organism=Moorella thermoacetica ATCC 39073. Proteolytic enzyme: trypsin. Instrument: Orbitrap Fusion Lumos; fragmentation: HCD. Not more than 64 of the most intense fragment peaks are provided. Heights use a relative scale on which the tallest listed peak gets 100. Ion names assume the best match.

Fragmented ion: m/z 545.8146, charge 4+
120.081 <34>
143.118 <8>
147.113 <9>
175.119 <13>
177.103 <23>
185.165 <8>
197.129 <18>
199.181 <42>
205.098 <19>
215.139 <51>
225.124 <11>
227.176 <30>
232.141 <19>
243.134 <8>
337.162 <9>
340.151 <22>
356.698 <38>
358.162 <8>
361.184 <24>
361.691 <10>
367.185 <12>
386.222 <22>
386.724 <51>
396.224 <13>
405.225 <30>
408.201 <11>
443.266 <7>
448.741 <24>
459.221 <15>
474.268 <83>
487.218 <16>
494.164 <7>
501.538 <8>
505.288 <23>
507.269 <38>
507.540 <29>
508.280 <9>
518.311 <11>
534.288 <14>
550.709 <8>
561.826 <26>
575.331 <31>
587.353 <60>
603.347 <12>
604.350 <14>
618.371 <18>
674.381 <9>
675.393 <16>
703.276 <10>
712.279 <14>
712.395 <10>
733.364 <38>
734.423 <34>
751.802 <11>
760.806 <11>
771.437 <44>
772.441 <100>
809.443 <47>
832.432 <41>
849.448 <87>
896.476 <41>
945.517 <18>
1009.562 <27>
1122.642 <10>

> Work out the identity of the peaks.
y1 = 175.12; y4 = 518.31; y5 = 575.33; y6 = 712.40; y6^2+ = 356.70; y7 = 809.44; y7^2+ = 405.23; y8 = 896.48; y8^2+ = 448.74; y9 = 1009.56; y9^2+ = 505.29; y10 = 1122.64; y10^2+ = 561.83; y11^2+ = 618.37; b5 = 507.27; b7 = 733.36; b7^2+ = 367.19; b8 = 832.43; b9 = 945.52; a2 = 143.12; int. AHQ = 337.16; int. AAHQ = 408.20; immonium F = 120.08

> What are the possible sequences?
VAAHQPEVIIIISPHGPVFR
How sure: 0.99
Probable co-eluting peptide: EIDFIIEGR, 2+, precursor 546.29. Ions: y2 = 232.14; b2 = 243.13; b3 = 358.16; y3 = 361.18; y4 = 474.27; y5 = 587.35; y6 = 734.42; y7 = 849.45